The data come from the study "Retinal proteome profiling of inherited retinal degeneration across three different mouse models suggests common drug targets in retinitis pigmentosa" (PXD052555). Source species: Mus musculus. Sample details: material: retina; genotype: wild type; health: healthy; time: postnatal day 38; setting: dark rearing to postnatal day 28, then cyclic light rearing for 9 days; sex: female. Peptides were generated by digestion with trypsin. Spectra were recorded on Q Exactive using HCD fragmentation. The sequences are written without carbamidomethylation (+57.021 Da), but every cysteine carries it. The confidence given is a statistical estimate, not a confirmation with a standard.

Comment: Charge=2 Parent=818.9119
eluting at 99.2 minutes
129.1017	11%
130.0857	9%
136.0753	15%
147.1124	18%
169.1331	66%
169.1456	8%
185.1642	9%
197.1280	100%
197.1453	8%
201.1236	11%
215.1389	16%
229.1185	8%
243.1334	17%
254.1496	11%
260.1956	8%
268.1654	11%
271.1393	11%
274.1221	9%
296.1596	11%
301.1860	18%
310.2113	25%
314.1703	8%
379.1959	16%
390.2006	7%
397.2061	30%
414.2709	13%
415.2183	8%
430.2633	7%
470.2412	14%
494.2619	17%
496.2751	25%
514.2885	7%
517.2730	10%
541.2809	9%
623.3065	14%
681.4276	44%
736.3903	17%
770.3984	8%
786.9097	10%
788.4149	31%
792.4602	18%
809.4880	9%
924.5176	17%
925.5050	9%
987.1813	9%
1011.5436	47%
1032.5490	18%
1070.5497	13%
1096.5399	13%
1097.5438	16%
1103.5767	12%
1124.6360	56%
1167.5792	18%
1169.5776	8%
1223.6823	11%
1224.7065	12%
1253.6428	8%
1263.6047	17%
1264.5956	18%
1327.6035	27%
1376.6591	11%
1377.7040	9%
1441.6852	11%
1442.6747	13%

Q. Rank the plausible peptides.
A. PVICATQMLESM(ox)IK - confident

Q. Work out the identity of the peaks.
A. 129.1017 (y1-H2O+), 130.0857 (y1-NH3+), 147.1124 (y1+), 169.1331 (a2+), 197.1280 (b2+), 260.1956 (y2+), 310.2113 (b3+), 390.2006 (y3-NH3+), 430.2633 (y4-CH4SO+), 470.2412 (b4+), 494.2619 (y4+), 541.2809 (b5+), 623.3065 (y5+), 736.3903 (y6+), 770.3984 (b7+), 786.9097 (precursor-CH4SO++), 1096.5399 (y9+), 1097.5438 (y9+ 13C), 1103.5767 (y10-CH4SO+), 1167.5792 (y10+), 1263.6047 (y11-CH4SO+), 1327.6035 (y11+)

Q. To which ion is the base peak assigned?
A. The peak at m/z 197.1280 is assigned to b2+, which represents the first 2 residues (PV), charge 1+.

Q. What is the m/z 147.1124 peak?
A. The peak at m/z 147.1124 belongs to y1+, i.e. the last residue (K), charge 1+.